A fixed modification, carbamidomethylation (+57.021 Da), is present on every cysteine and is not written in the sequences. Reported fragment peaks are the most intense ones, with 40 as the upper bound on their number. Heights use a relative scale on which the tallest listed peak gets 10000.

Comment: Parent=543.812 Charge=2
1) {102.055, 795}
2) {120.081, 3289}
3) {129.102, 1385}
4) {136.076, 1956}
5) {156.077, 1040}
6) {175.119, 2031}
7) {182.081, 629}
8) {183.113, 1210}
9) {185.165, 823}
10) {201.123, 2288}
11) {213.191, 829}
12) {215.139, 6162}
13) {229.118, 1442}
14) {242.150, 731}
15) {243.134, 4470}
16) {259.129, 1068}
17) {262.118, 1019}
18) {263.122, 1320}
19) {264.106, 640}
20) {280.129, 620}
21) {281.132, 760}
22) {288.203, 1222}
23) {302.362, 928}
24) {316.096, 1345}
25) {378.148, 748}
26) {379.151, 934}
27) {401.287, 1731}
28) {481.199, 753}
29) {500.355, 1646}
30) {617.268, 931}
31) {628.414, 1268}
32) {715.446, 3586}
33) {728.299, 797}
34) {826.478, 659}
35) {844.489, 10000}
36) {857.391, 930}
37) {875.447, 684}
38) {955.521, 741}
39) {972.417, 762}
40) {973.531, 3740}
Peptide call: IEESQVIIR 99%
Formula: C47H83N13O16
Share of listed intensity explained: 56%
Measured neutral mass: 1085.609 Da
Stretches of unproven order: none
Fragment ions: 175.119 (y1 +R), 288.203 (y2 +I), 401.287 (y3 +I), 500.355 (y4 +V), 628.414 (y5 +Q), 715.446 (y6 +S), 844.489 (y7 +E), 973.531 (y8 +E), 243.134 (b2 +IE), 826.478 (y7-H2O), 955.521 (y8-H2O), 215.139 (a2), 102.055 (imm. E)

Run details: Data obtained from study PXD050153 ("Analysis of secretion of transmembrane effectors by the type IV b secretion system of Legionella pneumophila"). The specimen is from Legionella pneumophila. Proteins were digested with trypsin. Fragmentation was carried out by HCD, with Q Exactive as the instrument.